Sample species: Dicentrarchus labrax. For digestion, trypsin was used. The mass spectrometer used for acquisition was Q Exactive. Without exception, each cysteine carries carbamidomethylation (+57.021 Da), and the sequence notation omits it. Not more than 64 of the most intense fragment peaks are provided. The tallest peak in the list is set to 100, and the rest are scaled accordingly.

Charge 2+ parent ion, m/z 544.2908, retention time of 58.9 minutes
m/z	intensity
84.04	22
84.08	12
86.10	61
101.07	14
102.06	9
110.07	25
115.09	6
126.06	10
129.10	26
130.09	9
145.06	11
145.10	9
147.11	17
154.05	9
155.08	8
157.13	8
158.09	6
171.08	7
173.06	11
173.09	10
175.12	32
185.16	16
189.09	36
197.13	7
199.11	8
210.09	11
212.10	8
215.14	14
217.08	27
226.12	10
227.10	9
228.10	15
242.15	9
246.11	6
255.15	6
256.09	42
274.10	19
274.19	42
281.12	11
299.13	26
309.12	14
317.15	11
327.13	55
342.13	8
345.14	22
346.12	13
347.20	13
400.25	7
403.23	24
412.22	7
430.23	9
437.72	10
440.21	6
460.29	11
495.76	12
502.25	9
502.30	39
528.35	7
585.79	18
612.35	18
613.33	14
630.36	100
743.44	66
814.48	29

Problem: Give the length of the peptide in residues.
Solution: Peptide length = 10 residues.

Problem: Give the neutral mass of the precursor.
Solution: The calculation (m/z − 1.00728) × 2 returns 1086.567 Da.

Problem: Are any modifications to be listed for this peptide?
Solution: Yes (deamidation on N1).

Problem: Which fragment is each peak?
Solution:
y1: 175.12
y2: 274.19
y3: 403.23
y4: 502.30
y5: 630.36
y6: 743.44
y7: 814.48
b2: 173.06
b3: 274.10
b4: 345.14
y1-NH3: 158.09
y5-H2O: 612.35
y5-NH3: 613.33
b3-H2O: 256.09
b4-H2O: 327.13
b5-H2O: 440.21
a2: 145.06
a3: 246.11
a4: 317.15
TA-CO internal: 145.10
TA-H2O internal: 155.08
TA internal: 173.09
IQ internal: 242.15
imm E-H2O: 84.04
imm L/I: 86.10
imm Q: 101.07
imm E: 102.06

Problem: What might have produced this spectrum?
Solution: N[Deamidated]GTAIQVEVR, 0.99